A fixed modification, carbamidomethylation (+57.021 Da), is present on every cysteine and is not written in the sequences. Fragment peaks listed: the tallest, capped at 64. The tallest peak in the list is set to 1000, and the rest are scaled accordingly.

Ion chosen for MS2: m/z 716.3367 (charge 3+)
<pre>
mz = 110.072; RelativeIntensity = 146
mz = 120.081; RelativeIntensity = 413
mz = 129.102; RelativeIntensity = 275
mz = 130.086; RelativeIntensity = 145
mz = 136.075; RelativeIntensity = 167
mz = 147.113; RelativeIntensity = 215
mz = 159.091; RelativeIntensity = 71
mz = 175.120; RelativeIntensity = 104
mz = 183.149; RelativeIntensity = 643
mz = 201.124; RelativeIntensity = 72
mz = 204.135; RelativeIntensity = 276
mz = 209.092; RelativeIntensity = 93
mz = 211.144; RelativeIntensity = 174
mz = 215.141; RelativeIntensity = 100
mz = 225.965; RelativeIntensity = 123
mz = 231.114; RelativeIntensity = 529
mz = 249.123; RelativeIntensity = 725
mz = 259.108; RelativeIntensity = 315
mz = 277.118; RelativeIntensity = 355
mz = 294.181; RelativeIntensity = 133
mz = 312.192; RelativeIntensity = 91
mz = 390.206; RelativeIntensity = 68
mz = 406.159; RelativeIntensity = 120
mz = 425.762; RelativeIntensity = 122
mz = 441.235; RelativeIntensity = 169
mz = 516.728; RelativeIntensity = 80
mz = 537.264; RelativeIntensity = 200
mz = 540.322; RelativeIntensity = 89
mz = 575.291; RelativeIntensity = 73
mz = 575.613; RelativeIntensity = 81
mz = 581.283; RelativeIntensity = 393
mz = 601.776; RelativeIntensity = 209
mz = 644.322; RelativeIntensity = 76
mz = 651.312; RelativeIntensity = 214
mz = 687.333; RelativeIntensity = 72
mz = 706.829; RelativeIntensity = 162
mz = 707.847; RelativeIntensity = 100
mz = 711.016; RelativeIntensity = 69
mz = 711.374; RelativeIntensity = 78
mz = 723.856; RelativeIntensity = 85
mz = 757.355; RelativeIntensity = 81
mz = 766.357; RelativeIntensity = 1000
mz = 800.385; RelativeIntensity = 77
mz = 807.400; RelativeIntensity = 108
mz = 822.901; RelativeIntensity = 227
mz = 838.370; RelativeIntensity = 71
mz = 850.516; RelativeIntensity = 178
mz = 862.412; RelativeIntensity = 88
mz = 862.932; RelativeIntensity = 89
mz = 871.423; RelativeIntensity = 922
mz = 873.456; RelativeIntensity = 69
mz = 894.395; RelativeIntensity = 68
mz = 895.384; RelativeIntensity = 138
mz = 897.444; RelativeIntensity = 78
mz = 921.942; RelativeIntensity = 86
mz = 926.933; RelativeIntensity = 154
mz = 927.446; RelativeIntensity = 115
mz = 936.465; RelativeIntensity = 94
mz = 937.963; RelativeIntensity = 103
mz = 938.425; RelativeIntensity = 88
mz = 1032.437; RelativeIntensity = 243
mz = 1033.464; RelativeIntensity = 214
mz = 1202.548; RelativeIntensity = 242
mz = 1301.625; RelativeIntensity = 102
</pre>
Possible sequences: {"EFEPITEVGIHQDDFGEGK": "99%"}
Mods: none
Observed mass: 2145.988 Da
Order taken from the database: E1-F2, T6-E7, G9-I10, Q12-D14, F15-E17
What each peak is:
<pre>
mz = 110.072; RelativeIntensity = 146; ion = H immonium
mz = 120.081; RelativeIntensity = 413; ion = F immonium
mz = 129.102; RelativeIntensity = 275; ion = y1-H2O
mz = 130.086; RelativeIntensity = 145; ion = y1-NH3
mz = 136.075; RelativeIntensity = 167; ion = n/a
mz = 147.113; RelativeIntensity = 215; ion = y1
mz = 159.091; RelativeIntensity = 71; ion = n/a
mz = 175.120; RelativeIntensity = 104; ion = n/a
mz = 183.149; RelativeIntensity = 643; ion = PI-CO internal
mz = 201.124; RelativeIntensity = 72; ion = n/a
mz = 204.135; RelativeIntensity = 276; ion = y2
mz = 209.092; RelativeIntensity = 93; ion = n/a
mz = 211.144; RelativeIntensity = 174; ion = PI internal
mz = 215.141; RelativeIntensity = 100; ion = IT internal
mz = 225.965; RelativeIntensity = 123; ion = n/a
mz = 231.114; RelativeIntensity = 529; ion = n/a
mz = 249.123; RelativeIntensity = 725; ion = a2
mz = 259.108; RelativeIntensity = 315; ion = b2-H2O
mz = 277.118; RelativeIntensity = 355; ion = b2
mz = 294.181; RelativeIntensity = 133; ion = PIT-H2O internal
mz = 312.192; RelativeIntensity = 91; ion = PIT internal
mz = 390.206; RelativeIntensity = 68; ion = n/a
mz = 406.159; RelativeIntensity = 120; ion = b3
mz = 425.762; RelativeIntensity = 122; ion = n/a
mz = 441.235; RelativeIntensity = 169; ion = EPIT internal
mz = 516.728; RelativeIntensity = 80; ion = y9^2
mz = 537.264; RelativeIntensity = 200; ion = y5
mz = 540.322; RelativeIntensity = 89; ion = n/a
mz = 575.291; RelativeIntensity = 73; ion = n/a
mz = 575.613; RelativeIntensity = 81; ion = n/a
mz = 581.283; RelativeIntensity = 393; ion = y16^3
mz = 601.776; RelativeIntensity = 209; ion = y11^2
mz = 644.322; RelativeIntensity = 76; ion = n/a
mz = 651.312; RelativeIntensity = 214; ion = y12^2
mz = 687.333; RelativeIntensity = 72; ion = n/a
mz = 706.829; RelativeIntensity = 162; ion = y13-H2O^2
mz = 707.847; RelativeIntensity = 100; ion = n/a
mz = 711.016; RelativeIntensity = 69; ion = n/a
mz = 711.374; RelativeIntensity = 78; ion = n/a
mz = 723.856; RelativeIntensity = 85; ion = n/a
mz = 757.355; RelativeIntensity = 81; ion = y14-H2O^2
mz = 766.357; RelativeIntensity = 1000; ion = y14^2
mz = 800.385; RelativeIntensity = 77; ion = n/a
mz = 807.400; RelativeIntensity = 108; ion = n/a
mz = 822.901; RelativeIntensity = 227; ion = y15^2
mz = 838.370; RelativeIntensity = 71; ion = n/a
mz = 850.516; RelativeIntensity = 178; ion = n/a
mz = 862.412; RelativeIntensity = 88; ion = y16-H2O^2
mz = 862.932; RelativeIntensity = 89; ion = n/a
mz = 871.423; RelativeIntensity = 922; ion = y16^2
mz = 873.456; RelativeIntensity = 69; ion = n/a
mz = 894.395; RelativeIntensity = 68; ion = n/a
mz = 895.384; RelativeIntensity = 138; ion = y8
mz = 897.444; RelativeIntensity = 78; ion = n/a
mz = 921.942; RelativeIntensity = 86; ion = n/a
mz = 926.933; RelativeIntensity = 154; ion = y17-H2O^2
mz = 927.446; RelativeIntensity = 115; ion = b8-H2O
mz = 936.465; RelativeIntensity = 94; ion = n/a
mz = 937.963; RelativeIntensity = 103; ion = n/a
mz = 938.425; RelativeIntensity = 88; ion = n/a
mz = 1032.437; RelativeIntensity = 243; ion = y9
mz = 1033.464; RelativeIntensity = 214; ion = n/a
mz = 1202.548; RelativeIntensity = 242; ion = y11
mz = 1301.625; RelativeIntensity = 102; ion = y12
</pre>

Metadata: organism=Scophthalmus maximus. Liver homogenised in sucrose buffer, lipid droplets purified by ultracentrifugation and washing, proteins extracted; 4D label-free LC-MS/MS on Q Exactive HF. Sample details: material: liver lipid droplets; time: 48 hours post-injection; treatment: PBS injection (control). Proteolysis: trypsin. Acquisition: HCD on Q Exactive HF.